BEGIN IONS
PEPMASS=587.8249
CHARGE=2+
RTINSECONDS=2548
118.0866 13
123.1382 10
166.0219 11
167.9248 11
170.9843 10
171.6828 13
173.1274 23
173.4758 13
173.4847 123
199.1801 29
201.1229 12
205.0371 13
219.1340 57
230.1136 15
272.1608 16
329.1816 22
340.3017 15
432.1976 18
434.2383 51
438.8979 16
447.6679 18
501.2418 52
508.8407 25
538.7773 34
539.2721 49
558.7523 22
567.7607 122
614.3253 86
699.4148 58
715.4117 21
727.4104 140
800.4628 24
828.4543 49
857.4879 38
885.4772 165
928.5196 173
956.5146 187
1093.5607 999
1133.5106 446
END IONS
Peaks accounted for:
- 118.09: y1 +V
- 219.13: y2 +T
- 501.24: b4
- 614.33: b5 +I
- 727.41: b6 +I
- 828.45: b7 +T
- 885.48: b8 +G
- 956.51: b9 +A
- 201.12: y2-H2O
- 272.16: y3-H2O
- 329.18: y4-H2O
- 434.24: b8-H2O^2+
- 699.41: a6
- 800.46: a7
- 857.49: a8
- 928.52: a9
- 230.11: int(TGA)
Leading candidate: RTNEIITGATV
Reliability: firm, 99%
Chemical formula: C49H87N15O18
Theoretical neutral mass: 1173.6354 Da
Share of listed intensity explained: 36%
Backbone bonds with an ion: 7 of 10
Protein: Lysine-specific demethylase 3A (KDM3A, Q9Y4C1)
Neutral mass: 1173.635 Da
Order taken from the database: R1-E4

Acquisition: The sample analysed here came from Homo sapiens. Experimental condition: run type: fraction series; strain: SK-N-MC expressing HLA-A*02:01; material: cells; health: Ewing sarcoma; treatment: untreated; extract: HLA class I peptides (bb7.2 immunoprecipitation); fraction: 5. These peptides were analyzed without prior protease digestion. Data acquired on Orbitrap Fusion.